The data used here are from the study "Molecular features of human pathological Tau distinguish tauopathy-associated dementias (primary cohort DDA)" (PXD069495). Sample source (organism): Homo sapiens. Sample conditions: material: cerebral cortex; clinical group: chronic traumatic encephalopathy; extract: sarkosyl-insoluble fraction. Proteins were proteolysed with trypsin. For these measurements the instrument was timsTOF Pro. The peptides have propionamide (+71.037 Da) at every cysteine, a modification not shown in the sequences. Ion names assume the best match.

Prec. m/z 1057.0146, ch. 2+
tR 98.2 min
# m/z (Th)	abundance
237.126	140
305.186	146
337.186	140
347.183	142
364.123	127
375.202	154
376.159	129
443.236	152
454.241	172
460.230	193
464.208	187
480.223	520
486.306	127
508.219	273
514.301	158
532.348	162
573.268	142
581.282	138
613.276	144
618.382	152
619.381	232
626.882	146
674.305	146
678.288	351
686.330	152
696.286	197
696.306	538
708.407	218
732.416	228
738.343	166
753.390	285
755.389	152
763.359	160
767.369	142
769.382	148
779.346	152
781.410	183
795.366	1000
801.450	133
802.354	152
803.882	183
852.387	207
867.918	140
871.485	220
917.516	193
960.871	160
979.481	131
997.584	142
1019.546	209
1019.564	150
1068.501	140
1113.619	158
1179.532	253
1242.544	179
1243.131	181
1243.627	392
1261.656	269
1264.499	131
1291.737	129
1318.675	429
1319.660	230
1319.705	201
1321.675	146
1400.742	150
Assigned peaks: 871.485 -> y8; 508.219 -> b5; 1242.544 -> b11; 738.343 -> y13-NH3 2+
Candidate sequences: {"MFTAGIDLM(+15.99)DMASDILQPK": 0.40, "MFTAGIDLMDM(+15.99)ASDILQPK": 0.20, "other": 0.40}
Positional isomers that this scan does not fully resolve.